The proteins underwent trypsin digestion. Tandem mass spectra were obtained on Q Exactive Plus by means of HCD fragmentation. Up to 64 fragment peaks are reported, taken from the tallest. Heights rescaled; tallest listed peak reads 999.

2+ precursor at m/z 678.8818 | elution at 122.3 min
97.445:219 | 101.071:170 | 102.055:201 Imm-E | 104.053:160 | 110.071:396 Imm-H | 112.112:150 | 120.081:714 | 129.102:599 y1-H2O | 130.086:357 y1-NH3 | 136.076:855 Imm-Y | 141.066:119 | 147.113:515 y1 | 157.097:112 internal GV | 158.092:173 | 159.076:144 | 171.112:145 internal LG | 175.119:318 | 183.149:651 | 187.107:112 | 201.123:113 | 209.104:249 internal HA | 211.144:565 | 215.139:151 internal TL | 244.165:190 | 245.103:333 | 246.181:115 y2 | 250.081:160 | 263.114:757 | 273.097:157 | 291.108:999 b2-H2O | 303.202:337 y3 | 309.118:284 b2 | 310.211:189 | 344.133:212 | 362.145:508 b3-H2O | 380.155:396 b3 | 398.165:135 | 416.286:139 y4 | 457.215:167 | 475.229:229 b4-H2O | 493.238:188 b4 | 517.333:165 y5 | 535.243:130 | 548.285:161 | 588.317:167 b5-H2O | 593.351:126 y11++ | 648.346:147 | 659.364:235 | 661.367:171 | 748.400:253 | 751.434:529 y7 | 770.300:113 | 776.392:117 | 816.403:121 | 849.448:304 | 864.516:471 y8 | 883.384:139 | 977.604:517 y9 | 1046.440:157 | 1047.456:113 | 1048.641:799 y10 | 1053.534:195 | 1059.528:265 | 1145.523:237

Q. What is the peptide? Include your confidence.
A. [Acetyl]-EHALLAYTLGVK
Certainty: 85%

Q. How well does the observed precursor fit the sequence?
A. The error is +3.1 ppm, given a calculated m/z of 678.8797.

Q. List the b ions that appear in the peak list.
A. b2, b3 and b4.